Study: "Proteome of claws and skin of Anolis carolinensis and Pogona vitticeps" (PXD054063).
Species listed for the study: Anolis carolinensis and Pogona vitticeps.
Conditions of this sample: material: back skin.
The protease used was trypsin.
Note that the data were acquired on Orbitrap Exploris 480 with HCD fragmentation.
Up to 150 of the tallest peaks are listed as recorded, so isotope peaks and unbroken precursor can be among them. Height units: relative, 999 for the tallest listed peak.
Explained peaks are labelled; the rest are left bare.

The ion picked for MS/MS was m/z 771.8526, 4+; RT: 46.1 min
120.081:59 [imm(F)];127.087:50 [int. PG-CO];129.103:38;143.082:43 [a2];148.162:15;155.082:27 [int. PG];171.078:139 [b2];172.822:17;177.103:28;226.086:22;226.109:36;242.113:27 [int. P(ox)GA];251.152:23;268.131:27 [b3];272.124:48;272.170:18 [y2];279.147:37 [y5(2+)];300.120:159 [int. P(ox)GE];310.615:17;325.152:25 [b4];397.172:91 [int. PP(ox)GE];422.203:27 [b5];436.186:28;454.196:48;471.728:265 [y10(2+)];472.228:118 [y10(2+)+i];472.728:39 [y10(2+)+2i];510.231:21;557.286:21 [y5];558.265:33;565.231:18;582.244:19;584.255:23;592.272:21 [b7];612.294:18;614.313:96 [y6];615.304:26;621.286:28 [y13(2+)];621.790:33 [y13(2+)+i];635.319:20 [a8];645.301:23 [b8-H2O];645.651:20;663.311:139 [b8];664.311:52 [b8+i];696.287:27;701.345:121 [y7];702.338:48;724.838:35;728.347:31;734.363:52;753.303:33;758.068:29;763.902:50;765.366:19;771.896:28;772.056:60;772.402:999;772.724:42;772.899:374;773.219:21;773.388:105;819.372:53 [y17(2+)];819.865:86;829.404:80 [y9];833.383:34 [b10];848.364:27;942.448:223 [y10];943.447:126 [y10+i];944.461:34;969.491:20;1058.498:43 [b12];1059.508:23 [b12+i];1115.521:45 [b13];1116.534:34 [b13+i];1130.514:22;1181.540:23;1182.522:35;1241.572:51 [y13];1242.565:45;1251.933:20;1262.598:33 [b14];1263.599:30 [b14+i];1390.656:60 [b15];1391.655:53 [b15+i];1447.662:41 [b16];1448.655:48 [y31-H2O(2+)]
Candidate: GP(ox)PGPP(ox)GAP(ox)GPQGFQGPP(ox)GEP(ox)GEP(ox)GASGPMGPR (tentative); else GPP(ox)GPP(ox)GAP(ox)GPQGFQGP(ox)PGEP(ox)GEP(ox)GASGPMGPR (doubtful)
Measured neutral mass: 3083.381 Da